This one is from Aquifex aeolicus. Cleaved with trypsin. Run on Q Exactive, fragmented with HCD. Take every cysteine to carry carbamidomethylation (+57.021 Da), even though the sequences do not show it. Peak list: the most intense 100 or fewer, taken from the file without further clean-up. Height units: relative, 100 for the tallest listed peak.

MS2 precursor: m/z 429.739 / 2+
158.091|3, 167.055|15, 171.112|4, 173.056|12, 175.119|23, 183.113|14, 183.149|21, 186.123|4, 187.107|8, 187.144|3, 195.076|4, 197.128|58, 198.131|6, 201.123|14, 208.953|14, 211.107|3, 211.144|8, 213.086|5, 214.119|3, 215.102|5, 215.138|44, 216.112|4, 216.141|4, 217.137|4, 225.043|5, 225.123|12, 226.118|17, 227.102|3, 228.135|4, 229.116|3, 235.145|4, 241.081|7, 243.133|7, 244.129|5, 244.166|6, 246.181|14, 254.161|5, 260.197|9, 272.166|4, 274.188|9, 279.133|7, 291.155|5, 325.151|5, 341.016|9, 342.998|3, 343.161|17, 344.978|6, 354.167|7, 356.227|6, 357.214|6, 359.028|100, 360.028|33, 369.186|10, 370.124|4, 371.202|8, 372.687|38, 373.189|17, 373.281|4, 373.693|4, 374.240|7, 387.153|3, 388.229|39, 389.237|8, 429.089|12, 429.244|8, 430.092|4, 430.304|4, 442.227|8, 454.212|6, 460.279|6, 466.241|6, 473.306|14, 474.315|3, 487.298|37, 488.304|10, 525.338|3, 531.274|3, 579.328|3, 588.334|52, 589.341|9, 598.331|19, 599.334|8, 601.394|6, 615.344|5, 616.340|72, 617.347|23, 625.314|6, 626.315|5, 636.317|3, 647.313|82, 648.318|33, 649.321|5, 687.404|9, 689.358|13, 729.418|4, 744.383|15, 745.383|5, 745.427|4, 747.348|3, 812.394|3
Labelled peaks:
- y1 +R, 175.119
- y2 +V, 274.188
- y3 +N, 388.229
- y4 +V, 487.298
- y5 +E, 616.340
- y6 +I, 729.418
- b2 +EI, 243.133
- y1-NH3, 158.091
- y3-NH3, 371.202
- y5-H2O, 598.331
- b2-H2O, 225.123
- b3-H2O, 354.167
- a2, 215.138
- internal EVN-H2O, 325.151
- internal EVN, 343.161
- internal EVNV, 442.227
- a2 isotope, 216.141
- y4 isotope, 488.304
- y5-H2O isotope, 599.334
- y5 isotope, 617.347
Sequence: EIEVNVR
Probability: 0.99
Mods: none
Elemental formula: C36H63N11O13
Calculated mass: 857.4607 Da
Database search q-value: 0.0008
Source protein: Transcriptional regulator (NtrC family) (ntrC1, O67198)
Location: 268-274
Precursor neutral mass: 857.463 Da
Stretches of unproven order: none